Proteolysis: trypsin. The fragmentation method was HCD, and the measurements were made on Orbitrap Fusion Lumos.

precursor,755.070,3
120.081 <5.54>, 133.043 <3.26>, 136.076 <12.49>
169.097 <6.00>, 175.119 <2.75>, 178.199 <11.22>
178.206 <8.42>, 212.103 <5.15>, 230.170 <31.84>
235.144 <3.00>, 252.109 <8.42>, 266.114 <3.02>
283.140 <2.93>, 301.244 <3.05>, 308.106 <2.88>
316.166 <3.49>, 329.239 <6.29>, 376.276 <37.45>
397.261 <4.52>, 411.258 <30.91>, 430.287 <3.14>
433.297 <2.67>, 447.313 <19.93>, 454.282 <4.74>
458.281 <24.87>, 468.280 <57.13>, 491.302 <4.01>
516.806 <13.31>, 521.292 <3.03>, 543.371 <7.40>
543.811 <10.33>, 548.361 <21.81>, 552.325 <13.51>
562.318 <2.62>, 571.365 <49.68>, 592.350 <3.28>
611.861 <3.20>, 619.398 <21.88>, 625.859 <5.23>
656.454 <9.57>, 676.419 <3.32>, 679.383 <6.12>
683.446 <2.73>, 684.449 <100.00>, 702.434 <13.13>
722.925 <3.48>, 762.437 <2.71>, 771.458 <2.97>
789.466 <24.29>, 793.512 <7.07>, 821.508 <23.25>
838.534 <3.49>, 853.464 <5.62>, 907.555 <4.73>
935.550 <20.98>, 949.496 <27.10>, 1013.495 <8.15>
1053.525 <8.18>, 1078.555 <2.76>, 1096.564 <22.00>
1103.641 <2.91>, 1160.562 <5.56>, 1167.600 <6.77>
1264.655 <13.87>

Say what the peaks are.
m/z 376.276: y1
m/z 447.313: y2
m/z 548.361: y3
m/z 619.398: y4
m/z 853.464: y6
m/z 1013.495: y7
m/z 1160.562: y8
m/z 329.239: b1
m/z 458.281: b2
m/z 571.365: b3
m/z 684.449: b4
m/z 821.508: b5
m/z 411.258: b5^2
m/z 935.550: b6
m/z 468.280: b6^2
m/z 516.806: b7^2
m/z 1103.641: b8
m/z 552.325: b8^2
m/z 625.859: b9^2
m/z 702.434: y5-64
m/z 789.466: y6-64
m/z 949.496: y7-64
m/z 1096.564: y8-64
m/z 1167.600: y9-64
m/z 1264.655: y10-64
m/z 543.811: b8-17^2
m/z 301.244: a1
m/z 430.287: a2
m/z 543.371: a3
m/z 656.454: a4
m/z 793.512: a5
m/z 907.555: a6
m/z 169.097: internal PA
m/z 212.103: internal NP
m/z 252.109: internal HN
m/z 283.140: internal NPA
m/z 308.106: internal FC[+57.0215]
m/z 316.166: internal PAF
m/z 120.081: immonium F
m/z 133.043: immonium C(cam)
m/z 230.170: cleaved tag

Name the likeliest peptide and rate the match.
[+229.1629]-VELLHNPAFC[+57.0215]SM[+15.9949]ATAK[+229.1629]
Estimated confidence: very strong, 99%

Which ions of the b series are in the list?
b1, b2, b3, b4, b5, b6, b7, b8 and b9.